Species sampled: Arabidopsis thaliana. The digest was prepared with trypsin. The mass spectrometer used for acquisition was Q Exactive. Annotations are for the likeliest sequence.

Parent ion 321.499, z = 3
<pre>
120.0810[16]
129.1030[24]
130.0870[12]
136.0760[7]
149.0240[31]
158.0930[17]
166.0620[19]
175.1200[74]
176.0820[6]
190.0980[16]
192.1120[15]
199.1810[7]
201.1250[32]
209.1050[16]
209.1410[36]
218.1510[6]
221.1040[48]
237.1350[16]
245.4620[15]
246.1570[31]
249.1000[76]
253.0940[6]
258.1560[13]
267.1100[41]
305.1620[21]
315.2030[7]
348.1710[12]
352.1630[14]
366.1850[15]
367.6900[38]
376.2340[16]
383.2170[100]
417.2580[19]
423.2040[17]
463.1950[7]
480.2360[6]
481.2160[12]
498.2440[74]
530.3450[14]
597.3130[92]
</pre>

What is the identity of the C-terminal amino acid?
Arginine (R)

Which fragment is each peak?
m/z 158.0930: y1-17
m/z 175.1200: y1
m/z 192.1120: y3^2+
m/z 201.1250: a2
m/z 209.1050: internal HA
m/z 209.1410: internal HV-28
m/z 237.1350: internal HV
m/z 245.4620: y6^3+
m/z 246.1570: y2
m/z 249.1000: internal EH-18
m/z 253.0940: internal DH
m/z 267.1100: internal EH
m/z 348.1710: b3-18
m/z 352.1630: internal HVD
m/z 367.6900: y6^2+
m/z 383.2170: y3
m/z 423.2040: y7-18^2+
m/z 480.2360: y4-18
m/z 481.2160: y4-17
m/z 498.2440: y4
m/z 597.3130: y5

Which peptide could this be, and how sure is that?
VEHVDHAR
ID confidence: 99%